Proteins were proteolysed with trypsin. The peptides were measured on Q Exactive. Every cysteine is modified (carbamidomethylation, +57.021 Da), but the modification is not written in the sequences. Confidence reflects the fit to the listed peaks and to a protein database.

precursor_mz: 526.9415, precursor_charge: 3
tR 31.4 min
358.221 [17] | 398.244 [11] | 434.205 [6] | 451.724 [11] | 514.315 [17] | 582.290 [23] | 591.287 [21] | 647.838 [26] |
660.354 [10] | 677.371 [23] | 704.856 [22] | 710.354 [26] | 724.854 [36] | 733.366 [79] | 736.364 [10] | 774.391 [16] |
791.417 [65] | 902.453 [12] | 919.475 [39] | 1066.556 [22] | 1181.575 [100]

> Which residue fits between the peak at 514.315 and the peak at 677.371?
Here the gap is 163.056, a match for tyrosine (Y) with its residue mass of 163.063.

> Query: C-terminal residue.
K, lysine.

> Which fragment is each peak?
y4+ at 514.315, y5+ at 677.371, y6+ at 791.417, y7+ at 919.475, y8+ at 1066.556, y9+ at 1181.575, y9++ at 591.287, y10++ at 647.838, y11++ at 704.856, y12++ at 733.366, b4+ at 398.244, b8+ at 902.453, y5-NH3+ at 660.354, y6-NH3+ at 774.391, y7-NH3++ at 451.724, y9-H2O++ at 582.290, y12-NH3++ at 724.854

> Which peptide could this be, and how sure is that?
IGNLS(+27.99)FQNYRPNK [fairly high, 90%]

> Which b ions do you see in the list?
b4 and b8.